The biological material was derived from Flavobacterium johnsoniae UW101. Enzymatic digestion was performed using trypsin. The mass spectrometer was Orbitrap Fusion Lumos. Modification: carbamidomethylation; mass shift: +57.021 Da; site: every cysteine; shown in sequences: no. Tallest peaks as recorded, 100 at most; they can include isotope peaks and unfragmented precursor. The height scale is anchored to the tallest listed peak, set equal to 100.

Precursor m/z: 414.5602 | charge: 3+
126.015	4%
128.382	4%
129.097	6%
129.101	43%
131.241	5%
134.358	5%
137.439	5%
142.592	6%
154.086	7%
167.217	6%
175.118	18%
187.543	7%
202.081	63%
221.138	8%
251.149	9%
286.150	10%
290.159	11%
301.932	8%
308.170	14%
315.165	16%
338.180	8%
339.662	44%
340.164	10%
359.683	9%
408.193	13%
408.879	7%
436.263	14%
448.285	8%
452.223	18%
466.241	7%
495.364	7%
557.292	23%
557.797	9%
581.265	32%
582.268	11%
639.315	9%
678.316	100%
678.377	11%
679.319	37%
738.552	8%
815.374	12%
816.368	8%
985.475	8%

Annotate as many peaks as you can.
175.118 y1 +R, 338.180 y2 +Y, 452.223 y3 +N, 581.265 y4 +E, 678.316 y5 +P, 339.662 y5++, 815.374 y6 +H, 408.193 y6++, 985.475 y8 +GI, 557.292 y9++ +K, 129.101 b2++ +KK, 251.149 internal-IH, 308.170 internal-GIH, 436.263 internal-KGIH, 340.164 y5++ iso1, 557.797 y9++ iso1, 582.268 y4 iso1, 679.319 y5 iso1

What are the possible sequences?
KKGIHPENYR
Reliability: very high, 99%
Alternatives: none found

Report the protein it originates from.
50S ribosomal protein L31 (rpmE2, A5FNT0), residues 2 to 11.

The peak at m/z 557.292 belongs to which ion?
m/z 557.292 is due to y9++, that is, the last 9 residues (KGIHPENYR), charge 2+.